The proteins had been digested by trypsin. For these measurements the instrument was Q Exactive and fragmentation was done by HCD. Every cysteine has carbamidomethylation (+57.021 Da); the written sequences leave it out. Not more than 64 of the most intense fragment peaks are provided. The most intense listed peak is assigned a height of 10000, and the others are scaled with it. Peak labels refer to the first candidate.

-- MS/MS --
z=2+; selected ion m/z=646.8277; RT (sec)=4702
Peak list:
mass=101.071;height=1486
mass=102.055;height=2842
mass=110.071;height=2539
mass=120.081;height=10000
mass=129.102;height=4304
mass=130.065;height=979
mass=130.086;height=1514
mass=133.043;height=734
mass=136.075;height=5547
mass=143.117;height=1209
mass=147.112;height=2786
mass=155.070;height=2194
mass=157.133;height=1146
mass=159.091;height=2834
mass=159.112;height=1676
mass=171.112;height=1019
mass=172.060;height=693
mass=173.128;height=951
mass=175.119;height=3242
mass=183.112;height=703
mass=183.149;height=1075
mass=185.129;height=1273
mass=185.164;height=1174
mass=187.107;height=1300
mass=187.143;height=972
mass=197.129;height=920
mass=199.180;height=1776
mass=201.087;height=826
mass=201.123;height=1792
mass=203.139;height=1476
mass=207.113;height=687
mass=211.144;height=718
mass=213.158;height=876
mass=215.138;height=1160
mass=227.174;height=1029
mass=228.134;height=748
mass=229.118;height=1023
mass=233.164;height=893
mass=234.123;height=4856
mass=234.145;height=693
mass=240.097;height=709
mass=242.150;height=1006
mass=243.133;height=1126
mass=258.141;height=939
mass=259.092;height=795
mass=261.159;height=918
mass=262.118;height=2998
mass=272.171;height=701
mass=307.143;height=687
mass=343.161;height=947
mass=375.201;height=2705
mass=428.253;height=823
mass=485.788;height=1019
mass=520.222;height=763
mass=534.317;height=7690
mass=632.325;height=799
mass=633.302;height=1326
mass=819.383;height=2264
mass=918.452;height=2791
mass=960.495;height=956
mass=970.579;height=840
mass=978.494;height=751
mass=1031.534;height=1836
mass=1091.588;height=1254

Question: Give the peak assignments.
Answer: 147.112 (y1), 520.222 (y4), 633.302 (y5), 819.383 (y6), 918.452 (y7), 1031.534 (y8), 262.118 (b2), 375.201 (b3), 129.102 (y1-H2O), 130.086 (y1-NH3), 258.141 (y2-H2O), 234.123 (a2), 102.055 (imm. E), 120.081 (imm. F), 159.091 (imm. W)

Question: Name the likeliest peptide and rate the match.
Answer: NFIVWLEDQ[+0.9840]K, probability 0.98

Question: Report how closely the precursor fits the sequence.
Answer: Taking 646.8297 as the calculated m/z, the error equals -3.1 ppm.

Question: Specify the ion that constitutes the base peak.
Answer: The signal at m/z 120.081 corresponds to imm. F, namely the immonium ion of phenylalanine.

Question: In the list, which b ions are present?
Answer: b2 and b3.

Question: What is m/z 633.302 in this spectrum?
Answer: The peak at m/z 633.302 is the ion y5, which here means the last 5 residues (LEDQK), charge 1+.